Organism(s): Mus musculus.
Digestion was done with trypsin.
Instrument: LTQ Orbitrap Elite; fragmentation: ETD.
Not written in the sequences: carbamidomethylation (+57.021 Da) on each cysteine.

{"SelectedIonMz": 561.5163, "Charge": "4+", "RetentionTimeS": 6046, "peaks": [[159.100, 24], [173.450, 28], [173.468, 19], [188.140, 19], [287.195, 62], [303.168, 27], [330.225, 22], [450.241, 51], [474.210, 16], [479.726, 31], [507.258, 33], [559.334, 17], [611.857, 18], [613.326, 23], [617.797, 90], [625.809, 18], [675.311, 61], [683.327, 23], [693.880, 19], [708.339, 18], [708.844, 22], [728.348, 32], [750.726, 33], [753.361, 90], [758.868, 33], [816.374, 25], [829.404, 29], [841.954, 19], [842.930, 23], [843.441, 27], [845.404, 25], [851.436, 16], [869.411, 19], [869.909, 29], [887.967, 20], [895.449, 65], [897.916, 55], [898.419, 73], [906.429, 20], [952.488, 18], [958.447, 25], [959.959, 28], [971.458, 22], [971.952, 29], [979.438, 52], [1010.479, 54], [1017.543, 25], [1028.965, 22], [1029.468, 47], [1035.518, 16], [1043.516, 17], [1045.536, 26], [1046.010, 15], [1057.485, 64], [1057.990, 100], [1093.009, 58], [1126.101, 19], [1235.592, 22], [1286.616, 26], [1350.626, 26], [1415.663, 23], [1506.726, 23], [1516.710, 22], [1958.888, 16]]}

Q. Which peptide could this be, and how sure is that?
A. IGDFGMTRDIYETDYYRK (99%)

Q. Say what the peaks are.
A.
188.140 → c2
287.195 → z2
303.168 → c3
450.241 → c4
479.726 → z7++
507.258 → c5
613.326 → z4
617.797 → z9++
675.311 → z10++
708.339 → c12++
708.844 → c12++ isotope
728.348 → z5
753.361 → z11++
758.868 → c13++
816.374 → c14++
829.404 → z6
869.411 → z13++
869.909 → z13++ isotope
895.449 → c8
897.916 → c15++
898.419 → c15++ isotope
958.447 → z7
971.458 → z15++
971.952 → z15++ isotope
979.438 → c16++
1010.479 → c9
1028.965 → z16++
1029.468 → z16++ isotope
1057.485 → c17++
1057.990 → c17++ isotope
1235.592 → z9+H
1286.616 → c11
1350.626 → z10+H
1415.663 → c12
1506.726 → z11+H
1516.710 → c13